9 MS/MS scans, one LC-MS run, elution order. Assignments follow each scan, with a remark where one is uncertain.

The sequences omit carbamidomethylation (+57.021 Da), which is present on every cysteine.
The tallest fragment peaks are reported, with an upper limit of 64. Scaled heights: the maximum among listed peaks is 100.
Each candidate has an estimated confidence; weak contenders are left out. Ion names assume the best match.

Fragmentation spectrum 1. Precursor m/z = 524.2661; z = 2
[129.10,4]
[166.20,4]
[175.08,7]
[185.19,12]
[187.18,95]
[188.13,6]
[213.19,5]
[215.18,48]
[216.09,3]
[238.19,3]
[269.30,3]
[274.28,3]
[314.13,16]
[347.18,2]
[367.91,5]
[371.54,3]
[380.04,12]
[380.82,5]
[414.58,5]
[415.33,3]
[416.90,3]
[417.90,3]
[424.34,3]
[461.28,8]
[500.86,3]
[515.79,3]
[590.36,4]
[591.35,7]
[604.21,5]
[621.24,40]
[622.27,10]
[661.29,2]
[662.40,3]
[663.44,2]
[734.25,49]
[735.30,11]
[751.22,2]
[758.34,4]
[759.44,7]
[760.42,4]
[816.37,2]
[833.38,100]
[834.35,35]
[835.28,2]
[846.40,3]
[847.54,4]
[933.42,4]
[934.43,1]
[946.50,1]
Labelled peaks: 175.08 is y1, 347.18 is y3, 461.28 is y4, 621.24 is y5, 734.25 is y6, 833.38 is y7, 946.50 is y8, 215.18 is b2, 314.13 is b3, 758.34 is b7, 604.21 is y5-NH3, 816.37 is y7-NH3, 187.18 is a2, 622.27 is y5 isotope, 735.30 is y6 isotope, 834.35 is y7 isotope
Peptide candidates:
#1 TIVICNGDR (99%)
Mass error: -0.2 ppm
Matched intensity: 76%
Precursor neutral mass: 1046.518 Da
Order not shown by the fragments: none

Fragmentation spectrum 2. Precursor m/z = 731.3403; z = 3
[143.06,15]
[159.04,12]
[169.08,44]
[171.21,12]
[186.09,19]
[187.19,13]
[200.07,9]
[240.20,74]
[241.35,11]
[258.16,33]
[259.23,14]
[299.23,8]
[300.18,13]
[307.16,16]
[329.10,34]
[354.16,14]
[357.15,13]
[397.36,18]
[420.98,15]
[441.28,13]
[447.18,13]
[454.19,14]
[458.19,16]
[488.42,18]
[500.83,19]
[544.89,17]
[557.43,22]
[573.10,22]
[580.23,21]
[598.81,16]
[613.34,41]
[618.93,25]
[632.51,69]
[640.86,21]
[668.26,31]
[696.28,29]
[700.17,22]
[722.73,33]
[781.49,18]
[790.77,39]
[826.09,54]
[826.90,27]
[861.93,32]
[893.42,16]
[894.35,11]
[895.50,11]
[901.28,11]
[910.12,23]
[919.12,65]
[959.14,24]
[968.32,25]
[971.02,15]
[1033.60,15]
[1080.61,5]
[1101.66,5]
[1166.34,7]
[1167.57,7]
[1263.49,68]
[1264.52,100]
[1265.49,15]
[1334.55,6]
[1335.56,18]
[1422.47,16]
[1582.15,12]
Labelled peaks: 307.16 is y2, 893.42 is y7, 447.18 is y7(2+), 1166.34 is y10, 1263.49 is y11, 632.51 is y11(2+), 1334.55 is y12, 668.26 is y12(2+), 790.77 is y15(2+), 826.09 is y16(2+), 968.32 is y19(2+), 258.16 is b3, 357.15 is b4, 613.34 is b7, 557.43 is b13(2+), 781.49 is y15-H2O(2+), 959.14 is y19-H2O(2+), 169.08 is b2-H2O, 240.20 is b3-H2O, 454.19 is b5-NH3, 159.04 is a2, 894.35 is y7 isotope
Peptide candidates:
#1 VSAVNAAGTSAPSDASQYAHCK (90%)
Mass error: +1.2 ppm
Matched intensity: 43%
Precursor neutral mass: 2190.999 Da
Order not shown by the fragments: V1-A3, N5-A6, G8-S10, D14-A15, S16-H20, C21-K22

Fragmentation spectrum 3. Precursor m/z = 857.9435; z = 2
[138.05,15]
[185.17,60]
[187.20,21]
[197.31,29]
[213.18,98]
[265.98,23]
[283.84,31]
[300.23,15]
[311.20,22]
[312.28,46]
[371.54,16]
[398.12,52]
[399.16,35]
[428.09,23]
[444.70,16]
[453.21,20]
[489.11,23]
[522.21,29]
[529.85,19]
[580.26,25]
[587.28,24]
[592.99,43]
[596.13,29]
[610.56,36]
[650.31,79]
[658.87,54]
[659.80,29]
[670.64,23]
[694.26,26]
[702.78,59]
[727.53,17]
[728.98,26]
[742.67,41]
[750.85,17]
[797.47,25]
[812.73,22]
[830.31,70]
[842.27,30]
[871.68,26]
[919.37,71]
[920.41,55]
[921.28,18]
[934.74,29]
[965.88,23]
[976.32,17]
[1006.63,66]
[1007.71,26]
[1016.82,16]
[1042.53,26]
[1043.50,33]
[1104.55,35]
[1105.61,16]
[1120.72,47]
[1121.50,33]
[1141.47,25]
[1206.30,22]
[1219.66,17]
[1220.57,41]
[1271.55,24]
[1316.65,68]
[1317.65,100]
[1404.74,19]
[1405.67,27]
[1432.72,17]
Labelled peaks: 522.21 is y4, 694.26 is y6, 919.37 is y9, 1006.63 is y10, 1120.72 is y11, 1219.66 is y12, 610.56 is y12(2+), 1316.65 is y13, 658.87 is y13(2+), 702.78 is y14(2+), 213.18 is b2, 312.28 is b3, 1104.55 is b12-H2O, 185.17 is a2, 1007.71 is y10 isotope
Peptide candidates:
#1 VLVSPVNSPGATASCQK (99%)
Mass error: +0.3 ppm
Matched intensity: 34%
Precursor neutral mass: 1713.872 Da
Order not shown by the fragments: V1-L2, P9-A11, T12-A13, S14-K17

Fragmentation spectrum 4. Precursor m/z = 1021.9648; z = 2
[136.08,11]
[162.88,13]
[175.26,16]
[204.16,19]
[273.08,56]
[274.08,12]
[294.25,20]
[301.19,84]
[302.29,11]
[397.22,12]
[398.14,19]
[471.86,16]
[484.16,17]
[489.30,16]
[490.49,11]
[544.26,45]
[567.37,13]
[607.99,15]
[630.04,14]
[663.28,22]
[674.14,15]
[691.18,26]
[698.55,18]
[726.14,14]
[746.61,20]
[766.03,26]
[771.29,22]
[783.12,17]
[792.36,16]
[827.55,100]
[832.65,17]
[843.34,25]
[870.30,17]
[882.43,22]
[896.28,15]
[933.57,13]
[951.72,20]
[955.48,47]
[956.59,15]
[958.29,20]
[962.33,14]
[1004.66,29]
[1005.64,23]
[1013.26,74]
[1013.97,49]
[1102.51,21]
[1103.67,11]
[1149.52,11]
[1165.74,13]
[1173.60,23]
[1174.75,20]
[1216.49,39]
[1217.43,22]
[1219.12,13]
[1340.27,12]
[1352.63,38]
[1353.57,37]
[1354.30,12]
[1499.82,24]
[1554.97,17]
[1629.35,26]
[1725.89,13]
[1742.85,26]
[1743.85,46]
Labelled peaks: no assignments
Peptide candidates: unassigned
Precursor neutral mass: 2041.915 Da

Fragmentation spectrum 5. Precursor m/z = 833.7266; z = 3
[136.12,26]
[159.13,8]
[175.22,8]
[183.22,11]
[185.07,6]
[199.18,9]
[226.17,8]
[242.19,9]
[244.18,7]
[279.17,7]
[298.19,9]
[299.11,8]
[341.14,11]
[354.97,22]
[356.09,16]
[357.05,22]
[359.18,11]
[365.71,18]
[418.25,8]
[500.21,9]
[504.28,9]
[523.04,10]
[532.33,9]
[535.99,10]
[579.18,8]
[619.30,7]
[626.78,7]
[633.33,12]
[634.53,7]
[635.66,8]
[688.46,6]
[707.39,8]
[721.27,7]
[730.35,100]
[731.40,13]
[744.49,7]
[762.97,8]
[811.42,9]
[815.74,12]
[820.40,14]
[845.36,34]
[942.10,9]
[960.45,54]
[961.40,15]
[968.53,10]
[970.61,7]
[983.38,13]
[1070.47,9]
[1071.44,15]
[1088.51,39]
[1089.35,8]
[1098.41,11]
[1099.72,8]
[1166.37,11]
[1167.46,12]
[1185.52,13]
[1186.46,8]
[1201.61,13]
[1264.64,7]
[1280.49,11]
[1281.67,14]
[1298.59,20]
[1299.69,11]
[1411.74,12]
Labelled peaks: 175.22 is y1, 159.13 is y3(2+), 418.25 is y4, 532.33 is y5, 633.33 is y6, 730.35 is y7, 365.71 is y7(2+), 845.36 is y8, 960.45 is y9, 1088.51 is y10, 1201.61 is y11, 279.17 is b2, 579.18 is b5, 707.39 is b6, 820.40 is b7, 983.38 is b8, 1098.41 is b9, 1185.52 is b10, 1298.59 is b11, 1411.74 is b12, 1071.44 is y10-NH3, 1167.46 is b10-H2O, 1070.47 is y10-H2O or a9, 136.12 is imm(Y), 731.40 is y7 isotope, 961.40 is y9 isotope, 1089.35 is y10 isotope, 1186.46 is b10 isotope, 1299.69 is b11 isotope
Peptide candidates:
#1 YDDANKLYDSILQDDPTNTAAR (99%)
Mass error: +0.7 ppm
Matched intensity: 61%
Precursor neutral mass: 2498.158 Da
Order not shown by the fragments: Y1-D2, D3-N5

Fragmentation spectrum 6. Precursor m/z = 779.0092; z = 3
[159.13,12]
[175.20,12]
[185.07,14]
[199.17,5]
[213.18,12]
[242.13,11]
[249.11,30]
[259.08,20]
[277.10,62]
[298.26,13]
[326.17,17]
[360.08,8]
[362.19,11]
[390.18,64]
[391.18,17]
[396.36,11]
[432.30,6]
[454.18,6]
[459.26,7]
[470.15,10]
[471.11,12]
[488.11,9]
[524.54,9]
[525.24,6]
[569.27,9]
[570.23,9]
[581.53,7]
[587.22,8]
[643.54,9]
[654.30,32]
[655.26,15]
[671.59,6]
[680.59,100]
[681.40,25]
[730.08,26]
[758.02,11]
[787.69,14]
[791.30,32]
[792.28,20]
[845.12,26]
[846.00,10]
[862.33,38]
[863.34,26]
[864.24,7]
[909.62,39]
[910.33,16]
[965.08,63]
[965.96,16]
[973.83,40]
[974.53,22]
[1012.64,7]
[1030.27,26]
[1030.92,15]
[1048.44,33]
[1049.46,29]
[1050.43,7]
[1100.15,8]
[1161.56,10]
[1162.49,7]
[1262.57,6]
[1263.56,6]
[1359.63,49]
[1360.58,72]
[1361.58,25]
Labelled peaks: 175.20 is y1, 654.30 is y5, 791.30 is y6, 396.36 is y6(2+), 862.33 is y7, 1048.44 is y8, 1161.56 is y9, 581.53 is y9(2+), 1262.57 is y10, 1359.63 is y11, 680.59 is y11(2+), 454.18 is y11(3+), 787.69 is y13(2+), 845.12 is y14(2+), 909.62 is y15(2+), 973.83 is y16(2+), 1030.27 is y17(2+), 277.10 is b2, 390.18 is b3, 259.08 is b2-H2O, 249.11 is a2, 362.19 is a3, 730.08 is y12(2+) or y18(3+), 159.13 is imm(W), 391.18 is b3 isotope, 655.26 is y5 isotope, 792.28 is y6 isotope, 863.34 is y7 isotope, 1162.49 is y9 isotope, 1263.56 is y10 isotope
Peptide candidates:
#1 M[Oxidation]EIQEDDVPTLWAHGFCDR (99%)
Mass error: +0.5 ppm
Matched intensity: 61%
Precursor neutral mass: 2334.006 Da
Order not shown by the fragments: M1-E2, D7-V8, G15-D18

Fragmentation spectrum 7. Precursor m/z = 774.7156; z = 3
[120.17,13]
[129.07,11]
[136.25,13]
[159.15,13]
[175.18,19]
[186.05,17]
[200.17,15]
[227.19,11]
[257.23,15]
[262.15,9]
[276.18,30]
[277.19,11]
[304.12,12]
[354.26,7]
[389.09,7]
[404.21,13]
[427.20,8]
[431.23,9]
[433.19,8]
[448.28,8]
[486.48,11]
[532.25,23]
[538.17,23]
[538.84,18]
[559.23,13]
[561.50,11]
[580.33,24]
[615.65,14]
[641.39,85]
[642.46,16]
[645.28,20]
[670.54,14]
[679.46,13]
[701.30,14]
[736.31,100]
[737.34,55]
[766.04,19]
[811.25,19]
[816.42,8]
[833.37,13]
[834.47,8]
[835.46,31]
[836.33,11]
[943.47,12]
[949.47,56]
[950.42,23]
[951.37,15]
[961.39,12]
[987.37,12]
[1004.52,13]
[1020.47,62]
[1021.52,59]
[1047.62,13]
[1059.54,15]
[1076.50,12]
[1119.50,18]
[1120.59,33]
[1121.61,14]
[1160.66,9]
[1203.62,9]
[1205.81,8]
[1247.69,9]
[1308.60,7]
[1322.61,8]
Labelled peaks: 175.18 is y1, 304.12 is y2, 433.19 is y3, 580.33 is y4, 679.46 is y5, 736.31 is y6, 835.46 is y7, 949.47 is y8, 1020.47 is y9, 1119.50 is y10, 1247.69 is y11, 811.25 is y15(2+), 276.18 is b2, 404.21 is b3, 532.25 is b4, 645.28 is b5, 833.37 is b7, 1004.52 is b9, 538.17 is b10(2+), 1203.62 is b11, 816.42 is b7-NH3, 987.37 is b9-NH3, 120.17 is imm(F), 737.34 is y6 isotope, 834.47 is b7 isotope, 836.33 is y7 isotope, 950.42 is y8 isotope
Peptide candidates:
#1 FQQQLGMGNAQVANVGVFEER (99%)
Mass error: +1.2 ppm
Matched intensity: 52%
Precursor neutral mass: 2321.125 Da
Order not shown by the fragments: F1-Q2, G8-N9

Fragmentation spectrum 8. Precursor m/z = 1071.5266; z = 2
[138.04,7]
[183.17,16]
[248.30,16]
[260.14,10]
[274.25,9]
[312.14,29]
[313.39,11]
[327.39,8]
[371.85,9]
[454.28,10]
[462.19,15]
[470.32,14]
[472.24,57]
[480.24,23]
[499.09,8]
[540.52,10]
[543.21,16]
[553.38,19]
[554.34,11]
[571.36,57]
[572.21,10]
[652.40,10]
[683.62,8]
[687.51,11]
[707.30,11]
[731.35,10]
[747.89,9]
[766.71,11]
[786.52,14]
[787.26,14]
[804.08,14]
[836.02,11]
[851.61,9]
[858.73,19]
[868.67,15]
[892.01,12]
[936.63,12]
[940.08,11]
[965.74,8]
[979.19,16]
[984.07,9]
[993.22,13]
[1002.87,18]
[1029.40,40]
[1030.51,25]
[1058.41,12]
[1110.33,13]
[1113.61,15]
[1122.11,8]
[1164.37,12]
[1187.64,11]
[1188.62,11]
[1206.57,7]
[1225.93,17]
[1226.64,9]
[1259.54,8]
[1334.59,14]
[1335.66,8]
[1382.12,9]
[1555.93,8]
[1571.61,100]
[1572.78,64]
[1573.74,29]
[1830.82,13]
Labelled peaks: 248.30 is y2, 462.19 is y4, 1029.40 is y9, 1187.64 is y11, 1571.61 is y15, 786.52 is y15(2+), 836.02 is y16(2+), 1830.82 is y17, 312.14 is b3, 472.24 is b4, 571.36 is b5, 868.67 is b8, 1113.61 is b11, 454.28 is b4-H2O, 553.38 is b5-H2O, 543.21 is a5, 572.21 is b5 isotope, 1030.51 is y9 isotope, 1572.78 is y15 isotope
Peptide candidates:
#1 TPICVPEASGTPPEIMDVTK (90%)
Mass error: +0.1 ppm
Matched intensity: 51%
Precursor neutral mass: 2141.039 Da
Order not shown by the fragments: T1-I3, P6-A8, G10-T11, P12-M16, D17-V18, T19-K20

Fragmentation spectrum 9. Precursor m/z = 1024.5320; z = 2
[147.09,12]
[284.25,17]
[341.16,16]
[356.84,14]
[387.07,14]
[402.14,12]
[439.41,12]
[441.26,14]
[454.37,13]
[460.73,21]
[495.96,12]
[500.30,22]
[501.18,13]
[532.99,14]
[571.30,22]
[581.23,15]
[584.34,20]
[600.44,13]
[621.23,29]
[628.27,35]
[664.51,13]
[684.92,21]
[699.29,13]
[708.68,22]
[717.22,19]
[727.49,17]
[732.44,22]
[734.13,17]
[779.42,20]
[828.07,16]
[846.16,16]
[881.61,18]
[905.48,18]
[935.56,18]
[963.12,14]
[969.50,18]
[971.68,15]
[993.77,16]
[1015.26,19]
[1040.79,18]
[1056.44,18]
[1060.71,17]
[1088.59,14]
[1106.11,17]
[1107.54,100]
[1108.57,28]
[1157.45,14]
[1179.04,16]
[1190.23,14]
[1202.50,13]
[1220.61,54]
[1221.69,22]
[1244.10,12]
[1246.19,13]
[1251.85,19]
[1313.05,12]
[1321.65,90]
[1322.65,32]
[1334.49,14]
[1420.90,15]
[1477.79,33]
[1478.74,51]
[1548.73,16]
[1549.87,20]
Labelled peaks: 732.44 is y6, 1107.54 is y9, 1220.61 is y10, 1321.65 is y11, 1477.79 is y13, 1548.73 is y14, 387.07 is b4, 500.30 is b5, 571.30 is b6, 628.27 is b7, 727.49 is b8, 1108.57 is y9 isotope, 1221.69 is y10 isotope, 1322.65 is y11 isotope
Peptide candidates:
#1 AVSELAGVTLPYDTLDEVR (90%)
Mass error: +1.0 ppm
Matched intensity: 38%
Precursor neutral mass: 2047.049 Da
Order not shown by the fragments: A1-E4, P11-D13, T14-R19

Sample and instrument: Species of origin: Danio rerio. The study characterises extracellular vesicles (exosomes) in zebrafish using CD63-pHluorin as a marker. EVs from cultured zebrafish fibroblasts were profiled first. Then EVs from dissociated 3 dpf embryos expressing CD63-pHluorin in the yolk syncytial layer were enriched by GFP-trap and compared with a background pull-down from non-expressing control embryos. The sample: material: extracellular vesicles. The protease used was trypsin. Fragmentation was carried out by HCD, with LTQ Orbitrap as the instrument. Fragment m/z values are accurate only to about 0.5.